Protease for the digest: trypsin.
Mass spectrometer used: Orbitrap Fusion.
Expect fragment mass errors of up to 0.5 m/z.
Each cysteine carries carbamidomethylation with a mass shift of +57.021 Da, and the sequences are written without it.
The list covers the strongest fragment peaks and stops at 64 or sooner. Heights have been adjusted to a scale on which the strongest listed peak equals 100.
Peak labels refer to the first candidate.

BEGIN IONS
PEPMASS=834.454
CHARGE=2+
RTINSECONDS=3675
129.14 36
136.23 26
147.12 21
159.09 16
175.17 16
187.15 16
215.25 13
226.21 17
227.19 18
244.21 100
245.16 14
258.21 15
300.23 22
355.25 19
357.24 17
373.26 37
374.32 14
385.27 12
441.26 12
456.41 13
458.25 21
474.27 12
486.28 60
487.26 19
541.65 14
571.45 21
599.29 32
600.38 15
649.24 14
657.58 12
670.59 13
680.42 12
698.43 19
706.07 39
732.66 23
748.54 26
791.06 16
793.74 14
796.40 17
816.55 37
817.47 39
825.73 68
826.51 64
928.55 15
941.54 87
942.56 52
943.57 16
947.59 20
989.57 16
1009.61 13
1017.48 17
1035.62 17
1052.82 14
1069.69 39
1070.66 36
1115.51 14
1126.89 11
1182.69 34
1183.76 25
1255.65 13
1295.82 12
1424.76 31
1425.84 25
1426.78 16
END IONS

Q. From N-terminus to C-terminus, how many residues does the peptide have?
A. The peptide has 15 residues.

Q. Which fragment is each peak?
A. y2 244.21, y9 941.54, p-H2O(2+) 825.73, y4 or b4 486.28, y9 iso1 942.56, y10 1069.69, y13(2+) 706.07, y3 373.26, y1-H2O 129.14, y11 1182.69, b5 599.29, b13 1424.76, y11 iso1 1183.76, b13 iso1 1425.84, y1 147.12, a4 458.25, a5 571.45, y3-H2O or b3-H2O 355.25, y2-NH3 227.19, y2-H2O 226.21, b5 iso1 600.38, b2 258.21, y12 1295.82, b8(2+) 441.26

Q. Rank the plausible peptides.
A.
  WADLIKPGSVDIEPK | very strong

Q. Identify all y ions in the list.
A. y1, y2, y3, y9, y10, y11, y12 and y13.

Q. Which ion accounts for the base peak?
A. The ion y2 accounts for m/z 244.21: the last 2 residues (PK), charge 1+.